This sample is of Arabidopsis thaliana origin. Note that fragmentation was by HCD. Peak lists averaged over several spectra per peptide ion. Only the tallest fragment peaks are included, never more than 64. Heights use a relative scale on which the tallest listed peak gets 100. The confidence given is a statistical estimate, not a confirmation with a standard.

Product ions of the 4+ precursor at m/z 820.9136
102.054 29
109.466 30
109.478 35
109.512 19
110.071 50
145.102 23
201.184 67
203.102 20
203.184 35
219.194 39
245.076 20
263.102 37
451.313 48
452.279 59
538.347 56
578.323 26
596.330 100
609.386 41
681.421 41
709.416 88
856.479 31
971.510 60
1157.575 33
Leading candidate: (itraq8)-FSGIFDEGLTESQMIEHMSDLASK(itraq8), good
Modifications: an iTRAQ 8-plex tag on the N-terminus and an iTRAQ 8-plex tag on K24 | Calculated monoisotopic mass: 3279.6253 Da | Matched intensity: 73% | Protein's organism: Arabidopsis thaliana | Order not shown by the fragments: S2-G3, E7-G8, L9-L21
Peak annotations:
102.054 29 immonium E
109.466 30 ?
109.478 35 ?
109.512 19 ?
110.071 50 immonium H
145.102 23 ?
201.184 67 ?
203.102 20 ?
203.184 35 ?
219.194 39 ?
245.076 20 int. DE
263.102 37 int. FD
451.313 48 y1
452.279 59 b1
538.347 56 y2
578.323 26 b3-H2O
596.330 100 b3
609.386 41 y3
681.421 41 a4
709.416 88 b4
856.479 31 b5
971.510 60 b6
1157.575 33 b8